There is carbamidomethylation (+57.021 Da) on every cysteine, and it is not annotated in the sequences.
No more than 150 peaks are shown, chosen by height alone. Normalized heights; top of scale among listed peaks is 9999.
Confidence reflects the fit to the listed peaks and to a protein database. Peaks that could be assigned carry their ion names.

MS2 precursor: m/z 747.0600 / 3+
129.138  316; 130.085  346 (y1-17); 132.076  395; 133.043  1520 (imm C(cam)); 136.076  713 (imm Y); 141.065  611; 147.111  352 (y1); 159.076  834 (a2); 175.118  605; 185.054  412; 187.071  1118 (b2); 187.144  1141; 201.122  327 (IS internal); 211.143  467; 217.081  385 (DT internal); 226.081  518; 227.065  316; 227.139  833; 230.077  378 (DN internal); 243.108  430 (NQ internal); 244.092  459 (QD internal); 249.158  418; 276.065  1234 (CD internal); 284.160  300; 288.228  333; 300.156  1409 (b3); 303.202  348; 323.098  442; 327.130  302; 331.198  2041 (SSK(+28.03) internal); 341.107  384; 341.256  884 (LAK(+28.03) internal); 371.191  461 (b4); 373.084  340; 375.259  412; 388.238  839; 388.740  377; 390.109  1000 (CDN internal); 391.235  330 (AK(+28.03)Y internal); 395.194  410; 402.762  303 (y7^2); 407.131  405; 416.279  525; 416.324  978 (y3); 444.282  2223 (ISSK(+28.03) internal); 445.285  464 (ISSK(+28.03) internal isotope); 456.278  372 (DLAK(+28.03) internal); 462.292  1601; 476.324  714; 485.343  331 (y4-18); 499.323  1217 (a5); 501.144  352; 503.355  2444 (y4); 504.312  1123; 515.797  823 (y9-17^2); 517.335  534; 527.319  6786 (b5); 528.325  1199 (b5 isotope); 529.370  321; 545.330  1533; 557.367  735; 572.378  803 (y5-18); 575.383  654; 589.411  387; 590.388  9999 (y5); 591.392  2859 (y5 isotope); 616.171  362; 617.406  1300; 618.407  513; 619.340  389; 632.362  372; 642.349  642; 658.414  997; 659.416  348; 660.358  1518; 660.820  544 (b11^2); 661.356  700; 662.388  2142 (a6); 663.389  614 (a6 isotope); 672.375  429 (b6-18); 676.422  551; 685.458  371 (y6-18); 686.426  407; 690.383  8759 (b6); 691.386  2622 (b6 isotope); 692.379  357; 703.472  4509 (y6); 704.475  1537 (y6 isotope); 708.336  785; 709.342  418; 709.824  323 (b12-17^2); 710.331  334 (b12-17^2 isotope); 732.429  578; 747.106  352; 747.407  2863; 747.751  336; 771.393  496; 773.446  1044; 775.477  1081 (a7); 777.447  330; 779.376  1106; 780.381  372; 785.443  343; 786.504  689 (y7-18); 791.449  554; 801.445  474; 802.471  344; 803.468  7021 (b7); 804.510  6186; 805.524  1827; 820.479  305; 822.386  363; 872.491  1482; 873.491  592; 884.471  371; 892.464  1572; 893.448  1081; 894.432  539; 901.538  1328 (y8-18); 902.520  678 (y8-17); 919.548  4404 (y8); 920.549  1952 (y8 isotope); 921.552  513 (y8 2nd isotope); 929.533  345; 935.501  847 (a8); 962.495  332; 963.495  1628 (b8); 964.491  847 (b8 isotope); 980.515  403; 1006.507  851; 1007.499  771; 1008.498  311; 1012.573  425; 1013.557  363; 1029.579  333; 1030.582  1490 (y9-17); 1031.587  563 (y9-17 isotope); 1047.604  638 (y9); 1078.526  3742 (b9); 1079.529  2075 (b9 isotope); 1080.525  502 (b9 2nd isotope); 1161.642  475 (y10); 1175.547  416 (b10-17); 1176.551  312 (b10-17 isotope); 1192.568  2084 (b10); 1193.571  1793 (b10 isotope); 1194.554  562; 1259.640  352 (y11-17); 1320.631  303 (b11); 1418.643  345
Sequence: ADLAK(+28.03)YICDNQDTISSK(+28.03)LK
Assignment confidence: very likely, 85%
Competing matches: ADLAK(+28.03)YICDNQDTISSKLK(+28.03) - long shot, 5%
The fragments leave the site open.
Mods: dimethylation on K5 and dimethylation on K17; Calculated monoisotopic mass: 2238.1566 Da; Matched intensity: 64%; Backbone bonds with an ion: 16 of 18; Protein's organism: Bos taurus; Observed mass: 2238.158 Da

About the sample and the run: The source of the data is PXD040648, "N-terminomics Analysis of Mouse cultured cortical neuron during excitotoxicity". This one is from Mus musculus. Recorded for this sample: strain: C57BL/6; material: primary cortical neurons (embryonic, 7 days in vitro); medium: neurobasal medium with B27; extract: N-terminal peptide enrichment (TAILS); fraction: fraction 2. For digestion, trypsin was used. Data were collected with HCD fragmentation on LTQ Orbitrap.